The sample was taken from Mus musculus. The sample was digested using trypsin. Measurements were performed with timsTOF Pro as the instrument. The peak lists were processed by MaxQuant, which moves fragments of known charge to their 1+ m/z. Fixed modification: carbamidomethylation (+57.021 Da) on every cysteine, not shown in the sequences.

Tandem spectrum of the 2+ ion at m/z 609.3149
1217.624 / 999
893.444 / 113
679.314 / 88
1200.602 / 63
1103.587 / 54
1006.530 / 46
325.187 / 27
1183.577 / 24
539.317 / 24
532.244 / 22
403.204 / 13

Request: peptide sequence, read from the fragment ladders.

Precursor m/z 609.3149 at 2+ works out to 1216.615 Da neutral mass.

y-ion ladder, read starting at the C-terminus, from H2O plus a proton (19.018):
y(n) 403.204: +384.186 = an unresolved gap
y(n) 532.244: +129.040 = E
y(n) 679.314: +147.070 = F
y(n) 893.444: +214.130 = a gap, perhaps L/I + T
y(n) 1006.530: +113.086 = L/I
y(n) 1103.587: +97.057 = P
Delta (MH+ - last y): 114.04 = N

Stepping through the b ions from the N-terminus, beginning from a proton (1.007):
b(n) 325.187: +324.180 = an unresolved gap
b(n) 539.317: +214.130 = a gap, perhaps L/I + T

Sequence with mass gaps: NPL[214.130]FE[384.186]. Read L as L or I.

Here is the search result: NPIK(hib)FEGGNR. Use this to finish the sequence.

214.130: K(hib), 214.132 by calculation
384.186: GGNR, 384.187 by calculation
Whole peptide: calculated 1216.620 Da, measured 1216.615.

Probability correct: 90%
Assignments:
325.187  b3+
403.204  y4+
532.244  y5+
539.317  b4+
679.314  y6+
893.444  y7+
1006.530  y8+
1103.587  y9+
1217.624  prec+